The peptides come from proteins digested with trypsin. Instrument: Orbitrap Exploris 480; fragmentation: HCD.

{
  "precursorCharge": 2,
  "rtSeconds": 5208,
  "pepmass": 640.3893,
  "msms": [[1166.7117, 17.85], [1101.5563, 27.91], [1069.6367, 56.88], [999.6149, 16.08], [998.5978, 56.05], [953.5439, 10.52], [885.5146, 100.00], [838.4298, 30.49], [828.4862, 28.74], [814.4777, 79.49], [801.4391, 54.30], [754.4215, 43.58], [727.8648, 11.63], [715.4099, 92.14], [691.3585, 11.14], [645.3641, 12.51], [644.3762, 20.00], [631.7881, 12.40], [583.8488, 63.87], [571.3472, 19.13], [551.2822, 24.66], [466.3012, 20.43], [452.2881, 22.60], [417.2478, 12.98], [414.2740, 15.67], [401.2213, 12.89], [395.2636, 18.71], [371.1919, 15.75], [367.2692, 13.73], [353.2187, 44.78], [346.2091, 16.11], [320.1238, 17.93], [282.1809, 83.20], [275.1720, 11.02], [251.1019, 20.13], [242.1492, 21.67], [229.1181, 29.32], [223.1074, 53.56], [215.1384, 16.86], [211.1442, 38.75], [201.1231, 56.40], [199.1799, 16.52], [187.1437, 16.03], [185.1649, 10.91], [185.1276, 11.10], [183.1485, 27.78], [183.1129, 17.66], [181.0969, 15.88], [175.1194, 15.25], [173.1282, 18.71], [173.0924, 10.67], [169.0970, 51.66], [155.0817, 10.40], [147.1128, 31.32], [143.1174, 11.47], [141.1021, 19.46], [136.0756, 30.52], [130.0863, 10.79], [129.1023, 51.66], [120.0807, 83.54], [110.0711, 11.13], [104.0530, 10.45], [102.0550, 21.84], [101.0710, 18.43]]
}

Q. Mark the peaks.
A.
* 147.1128 = y1 +K
* 275.1720 = y3 +GA
* 346.2091 = y4 +A
* 417.2478 = y5 +A
* 644.3762 = y7 +QV
* 715.4099 = y8 +A
* 814.4777 = y9 +V
* 885.5146 = y10 +A
* 998.5978 = y11 +L
* 1069.6367 = y12 +A
* 583.8488 = y13 2+ +P
* 211.1442 = b2 +IP
* 282.1809 = b3 +A
* 395.2636 = b4 +L
* 466.3012 = b5 +A
* 129.1023 = y1-H2O
* 130.0863 = y1-NH3
* 201.1231 = y2-NH3
* 183.1485 = a2
* 367.2692 = a4
* 141.1021 = internal PA-CO
* 169.0970 = internal PA
* 185.1276 = internal AL
* 242.1492 = internal AVA
* 353.2187 = internal PALA
* 452.2881 = internal PALAV
* 101.0710 = imm. Q

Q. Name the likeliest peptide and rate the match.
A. IPALAVAQVAAGAK [very strong, 99%]

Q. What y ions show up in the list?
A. y1, y3, y4, y5, y7, y8, y9, y10, y11, y12 and y13.

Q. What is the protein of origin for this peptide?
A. D-serine dehydratase-like domain-containing protein (pRL110498, Q1M5N8, Rhizobium johnstonii), residues 58 to 71; number of other genes with the same peptide: 13.

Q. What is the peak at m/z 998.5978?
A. The peak at m/z 998.5978 comes from y11, that is, the last 11 residues (LAVAQVAAGAK), charge 1+.